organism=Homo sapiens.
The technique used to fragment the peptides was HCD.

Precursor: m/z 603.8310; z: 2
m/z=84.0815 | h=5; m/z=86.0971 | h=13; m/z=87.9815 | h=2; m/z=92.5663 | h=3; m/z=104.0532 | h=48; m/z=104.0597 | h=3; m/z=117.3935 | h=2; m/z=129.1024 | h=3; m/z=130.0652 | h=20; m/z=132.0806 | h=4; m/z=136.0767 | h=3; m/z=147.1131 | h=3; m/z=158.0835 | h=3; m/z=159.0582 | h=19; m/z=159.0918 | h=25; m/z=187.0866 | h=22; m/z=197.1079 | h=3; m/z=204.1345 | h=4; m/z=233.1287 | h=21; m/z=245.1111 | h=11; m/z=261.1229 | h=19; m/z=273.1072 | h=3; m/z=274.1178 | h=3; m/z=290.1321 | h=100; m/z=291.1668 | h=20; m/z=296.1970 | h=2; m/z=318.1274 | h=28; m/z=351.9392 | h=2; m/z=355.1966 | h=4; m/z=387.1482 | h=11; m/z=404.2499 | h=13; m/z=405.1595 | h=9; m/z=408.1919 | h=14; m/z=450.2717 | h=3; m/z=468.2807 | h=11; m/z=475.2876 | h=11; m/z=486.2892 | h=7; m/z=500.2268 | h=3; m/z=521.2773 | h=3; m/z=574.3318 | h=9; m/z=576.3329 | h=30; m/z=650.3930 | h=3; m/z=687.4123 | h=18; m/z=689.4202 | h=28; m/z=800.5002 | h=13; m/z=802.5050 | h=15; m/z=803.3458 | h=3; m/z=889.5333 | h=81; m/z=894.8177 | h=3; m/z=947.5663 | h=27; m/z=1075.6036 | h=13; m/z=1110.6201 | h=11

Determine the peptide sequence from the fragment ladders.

Precursor neutral mass is 1205.647 Da (m/z 603.8310, charge state 2+).

Series: y; read from: C-terminus; start: water plus a proton (19.018):
y1 147.1131: +128.0953 = K
y2 204.1345: +57.0214 = G
y3 291.1668: +87.0323 = S
y4 404.2499: +113.0831 = L/I
y5 475.2876: +71.0377 = A
y6 576.3329: +101.0453 = T
y7 689.4202: +113.0873 = L/I
y8 802.5050: +113.0848 = L/I
y9 889.5333: +87.0283 = S
From: last y ion; to: whole peptide (MH+); difference: 317.12 = tentatively M + W, order unknown

b ions read from the N-terminal end; the starting point is a proton (1.007):
b2 318.1274: +317.1201 = tentatively M + W, order unknown
b3 405.1595: +87.0321 = S

The steps fix <317.1201>SLLTALSGK, where a mass stands for residues that they leave open. I and L are not distinguished.

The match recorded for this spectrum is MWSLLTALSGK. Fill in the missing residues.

317.1201 Da is MW, whose residues add up to 317.120.
The whole peptide comes to 1205.648 Da, against 1205.647 measured.

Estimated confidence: 0.99
Annotated peaks:
| m/z | ion |
|---|---|
| 290.1321 | a(2) |
| 889.5333 | y(9) |
| 104.0532 | imm M |
| 576.3329 | y(6) |
| 318.1274 | b(2) |
| 689.4202 | y(7) |
| 159.0918 | imm W |
| 291.1668 | y(3) |
| 802.5050 | y(8) |
| 404.2499 | y(4) |
| 86.0971 | imm L/I |
| 387.1482 | b(3)-18 |
| 475.2876 | y(5) |
| 405.1595 | b(3) |
| 84.0815 | imm K-17 |
| 204.1345 | y(2) |
| 129.1024 | y(1)-18 |
| 274.1178 | internal WS |
| 147.1131 | y(1) |